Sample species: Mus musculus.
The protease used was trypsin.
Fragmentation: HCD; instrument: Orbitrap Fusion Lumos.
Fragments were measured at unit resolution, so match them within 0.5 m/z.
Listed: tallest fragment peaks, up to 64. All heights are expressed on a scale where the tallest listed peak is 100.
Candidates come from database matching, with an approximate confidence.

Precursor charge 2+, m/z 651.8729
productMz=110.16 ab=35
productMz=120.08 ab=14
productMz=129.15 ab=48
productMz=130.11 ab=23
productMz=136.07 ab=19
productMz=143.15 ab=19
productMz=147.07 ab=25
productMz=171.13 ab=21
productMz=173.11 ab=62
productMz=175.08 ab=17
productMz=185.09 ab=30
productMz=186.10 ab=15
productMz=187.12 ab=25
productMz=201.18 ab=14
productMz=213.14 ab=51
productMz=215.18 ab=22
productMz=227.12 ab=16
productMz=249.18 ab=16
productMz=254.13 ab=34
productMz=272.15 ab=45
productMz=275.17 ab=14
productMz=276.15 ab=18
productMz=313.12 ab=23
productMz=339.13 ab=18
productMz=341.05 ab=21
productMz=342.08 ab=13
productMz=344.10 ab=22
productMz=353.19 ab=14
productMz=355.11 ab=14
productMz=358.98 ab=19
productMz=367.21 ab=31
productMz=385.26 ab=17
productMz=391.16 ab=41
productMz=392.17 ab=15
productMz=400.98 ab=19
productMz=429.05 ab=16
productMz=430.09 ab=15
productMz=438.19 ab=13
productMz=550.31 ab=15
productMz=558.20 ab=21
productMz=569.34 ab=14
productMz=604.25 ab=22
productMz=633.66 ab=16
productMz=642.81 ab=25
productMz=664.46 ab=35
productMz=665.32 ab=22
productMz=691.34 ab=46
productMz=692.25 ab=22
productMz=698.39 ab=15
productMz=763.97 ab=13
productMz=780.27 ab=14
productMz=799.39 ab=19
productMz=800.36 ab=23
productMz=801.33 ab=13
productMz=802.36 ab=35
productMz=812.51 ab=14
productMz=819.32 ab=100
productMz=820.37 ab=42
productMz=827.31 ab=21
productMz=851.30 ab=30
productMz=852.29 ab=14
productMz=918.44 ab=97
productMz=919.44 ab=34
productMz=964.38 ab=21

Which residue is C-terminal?
Arginine, R.

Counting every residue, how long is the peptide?
Residue count: 12.

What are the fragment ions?
175.08	y1+ +R
276.15	y2+ +T
604.25	y5+ +SQL
691.34	y6+ +S
819.32	y7+ +Q
918.44	y8+ +V
171.13	b2+ +GI
272.15	b3+ +T
385.26	b4+ +I
254.13	b3-H2O+
367.21	b4-H2O+
143.15	a2+
642.81	p-H2O++
692.25	y6+ isotope
820.37	y7+ isotope
919.44	y8+ isotope

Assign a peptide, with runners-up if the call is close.
1. GITIVQSSQLTR (confident)

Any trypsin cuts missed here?
Missed sites: 0.